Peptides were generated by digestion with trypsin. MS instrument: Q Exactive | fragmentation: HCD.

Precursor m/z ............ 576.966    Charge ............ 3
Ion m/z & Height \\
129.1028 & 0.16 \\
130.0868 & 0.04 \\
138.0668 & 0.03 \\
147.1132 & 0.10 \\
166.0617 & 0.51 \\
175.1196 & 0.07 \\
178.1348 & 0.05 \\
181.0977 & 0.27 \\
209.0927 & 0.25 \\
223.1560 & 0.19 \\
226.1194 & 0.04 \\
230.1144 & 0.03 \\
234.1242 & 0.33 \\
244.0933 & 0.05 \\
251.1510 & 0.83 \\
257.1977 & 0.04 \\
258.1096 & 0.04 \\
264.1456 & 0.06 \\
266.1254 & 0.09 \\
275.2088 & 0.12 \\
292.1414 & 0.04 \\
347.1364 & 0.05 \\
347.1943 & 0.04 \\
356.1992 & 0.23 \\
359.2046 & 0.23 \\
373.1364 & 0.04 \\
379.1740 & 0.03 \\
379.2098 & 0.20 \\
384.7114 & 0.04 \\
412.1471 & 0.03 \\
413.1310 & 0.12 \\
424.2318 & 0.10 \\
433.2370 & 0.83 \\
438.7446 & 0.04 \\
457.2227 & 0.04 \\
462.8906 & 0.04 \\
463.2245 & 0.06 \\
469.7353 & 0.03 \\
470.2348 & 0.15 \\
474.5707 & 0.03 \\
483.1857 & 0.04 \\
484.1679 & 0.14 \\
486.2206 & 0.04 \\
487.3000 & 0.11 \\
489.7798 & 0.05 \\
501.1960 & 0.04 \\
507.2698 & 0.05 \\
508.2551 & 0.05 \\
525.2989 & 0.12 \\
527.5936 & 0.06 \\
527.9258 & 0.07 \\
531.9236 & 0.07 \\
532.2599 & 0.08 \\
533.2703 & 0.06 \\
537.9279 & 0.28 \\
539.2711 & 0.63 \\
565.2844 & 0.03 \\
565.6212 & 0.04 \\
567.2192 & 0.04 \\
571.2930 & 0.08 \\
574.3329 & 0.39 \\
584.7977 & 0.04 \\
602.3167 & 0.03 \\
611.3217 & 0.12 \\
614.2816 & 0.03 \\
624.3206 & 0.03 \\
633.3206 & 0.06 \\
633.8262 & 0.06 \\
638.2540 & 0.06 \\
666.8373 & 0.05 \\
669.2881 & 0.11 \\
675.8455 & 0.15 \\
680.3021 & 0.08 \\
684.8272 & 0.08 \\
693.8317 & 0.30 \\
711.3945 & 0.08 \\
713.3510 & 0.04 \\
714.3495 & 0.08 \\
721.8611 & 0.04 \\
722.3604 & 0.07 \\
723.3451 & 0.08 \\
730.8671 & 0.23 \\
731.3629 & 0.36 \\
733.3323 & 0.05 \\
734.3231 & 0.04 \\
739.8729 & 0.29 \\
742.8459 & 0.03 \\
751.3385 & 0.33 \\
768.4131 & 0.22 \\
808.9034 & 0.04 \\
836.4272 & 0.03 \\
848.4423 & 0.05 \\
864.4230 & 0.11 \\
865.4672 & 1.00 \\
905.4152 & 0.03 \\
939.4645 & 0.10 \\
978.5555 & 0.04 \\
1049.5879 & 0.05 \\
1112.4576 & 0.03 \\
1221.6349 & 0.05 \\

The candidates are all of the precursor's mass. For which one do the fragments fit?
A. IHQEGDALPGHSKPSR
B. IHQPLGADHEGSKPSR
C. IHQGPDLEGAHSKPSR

It is A, IHQEGDALPGHSKPSR. Count of matched b and y ions: 24 for A, 8 for B and 10 for C.

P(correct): 99%
Peak labels: 175.12 = y1, 359.20 = y3, 487.30 = y4, 574.33 = y5, 711.39 = y6, 356.20 = y6 2+, 768.41 = y7, 384.71 = y7 2+, 865.47 = y8, 433.24 = y8 2+, 978.56 = y9, 489.78 = y9 2+, 1049.59 = y10, 525.30 = y10 2+, 1221.63 = y12, 611.32 = y12 2+, 675.85 = y13 2+, 739.87 = y14 2+, 539.27 = y15 3+, 251.15 = b2, 379.21 = b3, 508.26 = b4, 680.30 = b6, 751.34 = b7, 864.42 = b8, 347.19 = y6-H2O 2+, 848.44 = y8-NH3, 424.23 = y8-H2O 2+, 602.32 = y12-H2O 2+, 666.84 = y13-H2O 2+, 730.87 = y14-H2O 2+, 731.36 = y14-NH3 2+, 733.33 = b7-H2O, 223.16 = a2, 723.35 = a7, 836.43 = a8, 571.29 = precursor-NH3 3+, 230.11 = int. QE-CO, 244.09 = int. GDA, 258.11 = int. QE, 266.13 = int. HQ, 292.14 = int. PGH, 373.14 = int. EGDA, 379.17 = int. PGHS, 507.27 = int. PGHSK